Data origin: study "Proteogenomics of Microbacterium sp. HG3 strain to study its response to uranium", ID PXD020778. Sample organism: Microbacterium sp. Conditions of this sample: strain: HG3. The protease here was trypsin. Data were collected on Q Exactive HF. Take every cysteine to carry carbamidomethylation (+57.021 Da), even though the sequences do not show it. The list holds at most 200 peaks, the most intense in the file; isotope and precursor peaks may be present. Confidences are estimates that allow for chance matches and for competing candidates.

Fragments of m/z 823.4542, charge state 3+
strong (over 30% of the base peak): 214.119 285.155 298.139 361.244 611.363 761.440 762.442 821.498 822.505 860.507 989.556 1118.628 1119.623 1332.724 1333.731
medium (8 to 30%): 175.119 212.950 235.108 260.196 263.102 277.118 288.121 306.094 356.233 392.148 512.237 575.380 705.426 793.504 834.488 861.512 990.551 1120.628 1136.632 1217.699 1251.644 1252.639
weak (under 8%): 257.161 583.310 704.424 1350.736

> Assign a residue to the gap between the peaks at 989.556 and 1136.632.
The interval measures 147.076 and matches phenylalanine (F), residue mass 147.068.

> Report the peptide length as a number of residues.
The peptide has 24 residues.

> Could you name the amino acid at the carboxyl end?
The residue is lysine (K).

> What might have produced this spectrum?
GGVAVARPLPAEVDFEVGETITIK (confidence 99%)

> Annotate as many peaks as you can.
  761.440 y7
  860.507 y8
  1118.628 b12
  821.498 b9
  1119.623 b12 isotope
  214.119 b3
  762.442 y7 isotope
  989.556 y9
  822.505 b9 isotope
  1332.724 b14
  285.155 b4
  611.363 b7
  1333.731 b14 isotope
  361.244 y3
  298.139 internal PAE
  277.118 internal FE
  512.237 internal PAEVD
  861.512 y8 isotope
  1251.644 y11
  1136.632 y10
  235.108 internal DF-CO
  1120.628 b12 2nd isotope
  263.102 internal DF
  990.551 y9 isotope
  1252.639 y11 isotope
  575.380 y5
  1217.699 b13
  260.196 y2
  288.121 internal GET
  392.148 internal DFE
  793.504 a9
  704.424 y6
  257.161 a4